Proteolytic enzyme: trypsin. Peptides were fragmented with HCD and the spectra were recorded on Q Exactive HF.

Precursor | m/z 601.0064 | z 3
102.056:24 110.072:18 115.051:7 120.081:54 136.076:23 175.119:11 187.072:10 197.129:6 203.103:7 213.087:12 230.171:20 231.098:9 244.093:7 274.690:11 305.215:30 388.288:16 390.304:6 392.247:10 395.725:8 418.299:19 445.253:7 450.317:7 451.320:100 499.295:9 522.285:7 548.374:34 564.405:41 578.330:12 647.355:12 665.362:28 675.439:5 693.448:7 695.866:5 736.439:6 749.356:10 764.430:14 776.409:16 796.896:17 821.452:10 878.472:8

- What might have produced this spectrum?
  [TMTpro]-LC[Carbamidomethyl]SVGGETELK[TMTpro]
Match confidence: 0.99
Also possible: none close

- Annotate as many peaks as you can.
  - 451.32: y1
- 564.41: y2
- 693.45: y3
- 418.30: b1
- 578.33: b2
- 665.36: b3
- 764.43: b4
- 821.45: b5
- 878.47: b6
- 675.44: y3-18
- 647.36: b3-18
- 390.30: a1
- 736.44: a4
- 244.09: int. GGE
- 102.06: imm E
- 305.22: cleaved tag

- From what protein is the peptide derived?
  (thale cress) hypothetical protein (AT9943_LOCUS20275, A0A7G2FAW0), residues 1359 to 1369; it is shared, with other genes numbering 4.

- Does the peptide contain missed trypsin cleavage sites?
  Zero missed sites.

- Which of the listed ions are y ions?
  y1, y2 and y3.